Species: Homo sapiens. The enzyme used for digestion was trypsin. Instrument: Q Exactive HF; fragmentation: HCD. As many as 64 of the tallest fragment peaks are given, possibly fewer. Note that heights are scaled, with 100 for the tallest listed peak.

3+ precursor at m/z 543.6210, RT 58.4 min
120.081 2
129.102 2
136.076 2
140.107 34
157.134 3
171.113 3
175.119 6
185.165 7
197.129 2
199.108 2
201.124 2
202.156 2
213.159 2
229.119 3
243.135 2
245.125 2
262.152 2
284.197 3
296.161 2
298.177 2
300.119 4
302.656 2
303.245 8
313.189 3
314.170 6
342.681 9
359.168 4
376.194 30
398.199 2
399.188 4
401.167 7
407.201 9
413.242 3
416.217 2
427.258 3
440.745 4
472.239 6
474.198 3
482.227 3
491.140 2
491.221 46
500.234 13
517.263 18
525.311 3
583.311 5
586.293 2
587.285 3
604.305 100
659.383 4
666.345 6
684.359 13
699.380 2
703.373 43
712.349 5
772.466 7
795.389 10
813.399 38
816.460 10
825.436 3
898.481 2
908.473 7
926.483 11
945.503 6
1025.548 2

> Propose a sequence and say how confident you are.
1) TPSDVK[+56.0262]ELVLDNSR | highly likely

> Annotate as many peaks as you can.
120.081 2 ?
129.102 2 ?
136.076 2 ?
140.107 34 ?
157.134 3 ?
171.113 3 a2
175.119 6 y1
185.165 7 int. LV-28
197.129 2 ?
199.108 2 b2
201.124 2 int. LD-28
202.156 2 ?
213.159 2 int. LV
229.119 3 int. LD
243.135 2 int. EL
245.125 2 y2-17
262.152 2 y2
284.197 3 int. VK[+56.0262]
296.161 2 int. K[+56.0262]E-18
298.177 2 ?
300.119 4 int. PSD
302.656 2 y5^2+
303.245 8 ?
313.189 3 ?
314.170 6 int. K[+56.0262]E
342.681 9 b6^2+
359.168 4 y3-17
376.194 30 y3
398.199 2 b7-18^2+
399.188 4 int. PSDV
401.167 7 b4
407.201 9 b7^2+
413.242 3 int. VK[+56.0262]E
416.217 2 ?
427.258 3 int. K[+56.0262]EL
440.745 4 ?
472.239 6 a5
474.198 3 y4-17
482.227 3 b5-18
491.140 2 ?
491.221 46 y4
500.234 13 b5
517.263 18 ?
525.311 3 ?
583.311 5 int. PSDVK[+56.0262]
586.293 2 y5-18
587.285 3 y5-17
604.305 100 y5
659.383 4 ?
666.345 6 b6-18
684.359 13 b6
699.380 2 ?
703.373 43 y6
712.349 5 int. PSDVK[+56.0262]E
772.466 7 ?
795.389 10 b7-18
813.399 38 b7
816.460 10 y7
825.436 3 ?
898.481 2 ?
908.473 7 b8-18
926.483 11 b8
945.503 6 y8
1025.548 2 b9